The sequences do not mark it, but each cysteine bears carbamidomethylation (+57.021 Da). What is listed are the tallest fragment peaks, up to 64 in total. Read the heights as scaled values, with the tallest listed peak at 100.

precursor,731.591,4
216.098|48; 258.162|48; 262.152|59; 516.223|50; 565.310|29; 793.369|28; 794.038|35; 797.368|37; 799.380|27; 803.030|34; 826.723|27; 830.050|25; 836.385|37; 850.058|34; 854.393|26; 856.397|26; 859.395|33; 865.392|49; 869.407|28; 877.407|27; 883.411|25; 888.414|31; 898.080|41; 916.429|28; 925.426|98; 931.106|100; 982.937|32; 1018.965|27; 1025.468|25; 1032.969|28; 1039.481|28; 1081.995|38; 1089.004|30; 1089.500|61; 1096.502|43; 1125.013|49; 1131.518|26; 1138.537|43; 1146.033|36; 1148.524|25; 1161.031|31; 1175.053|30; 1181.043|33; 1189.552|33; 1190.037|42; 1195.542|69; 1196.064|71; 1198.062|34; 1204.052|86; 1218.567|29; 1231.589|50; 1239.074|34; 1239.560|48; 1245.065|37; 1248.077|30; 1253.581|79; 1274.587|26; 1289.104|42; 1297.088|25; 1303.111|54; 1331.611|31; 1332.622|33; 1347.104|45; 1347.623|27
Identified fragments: none made
Best candidate: no peptide assigned

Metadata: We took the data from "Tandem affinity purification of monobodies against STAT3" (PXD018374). The analysed material came from Homo sapiens. For these measurements the instrument was Q Exactive.